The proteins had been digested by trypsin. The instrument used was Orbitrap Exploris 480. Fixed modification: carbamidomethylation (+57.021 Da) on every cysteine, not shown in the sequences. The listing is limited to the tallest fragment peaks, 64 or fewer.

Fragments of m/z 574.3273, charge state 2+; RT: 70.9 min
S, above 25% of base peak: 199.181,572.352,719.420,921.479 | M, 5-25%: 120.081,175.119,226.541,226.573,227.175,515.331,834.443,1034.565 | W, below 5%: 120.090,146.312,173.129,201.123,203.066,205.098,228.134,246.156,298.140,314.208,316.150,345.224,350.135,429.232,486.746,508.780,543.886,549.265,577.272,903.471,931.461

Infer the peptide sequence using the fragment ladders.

Precursor neutral mass is 1146.640 Da (m/z 574.3273, charge state 2+).

y series | from C-terminus | start H2O + H+ (19.018):
y1 175.119: +156.101 = R
y2 246.156: +71.037 = A
y3 345.224: +99.068 = V
y5 515.331: +170.107 = a gap consistent with A + V, or G + L/I
y6 572.352: +57.021 = G
y7 719.420: +147.068 = F
y8 834.443: +115.023 = D
y9 921.479: +87.036 = S
y10 1034.565: +113.086 = L/I
Between the last y ion and the whole peptide (MH+): 113.08 = L/I

Stepping through the b ions from the N-terminus, beginning from a proton (1.007):
b2 227.175: +226.168 = a gap consistent with L/I + L/I
b3 314.208: +87.033 = S
b4 429.232: +115.024 = D

From these steps alone: LLSDFG{170.107}VAR. L stands for leucine or isoleucine, which have the same mass.

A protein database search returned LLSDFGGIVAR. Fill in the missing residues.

The gap of 170.107 is GI, calculated 170.106.
Calculated mass 1146.640 Da; observed 1146.640 Da.

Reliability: secure, 99%
Peak labels:
immonium F 120.081
internal LS-CO 173.129
y1 175.119
a2 199.181
internal LS 201.123
internal SD 203.066
internal FG 205.098
b2 227.175
internal GGI 228.134
y2 246.156
internal LSD-H2O 298.140
b3 314.208
internal LSD 316.150
y3 345.224
internal SDF 350.135
b4 429.232
y10-H2O(2+) 508.780
y5 515.331
y6 572.352
y7 719.420
y8 834.443
y9-H2O 903.471
y9 921.479
y10 1034.565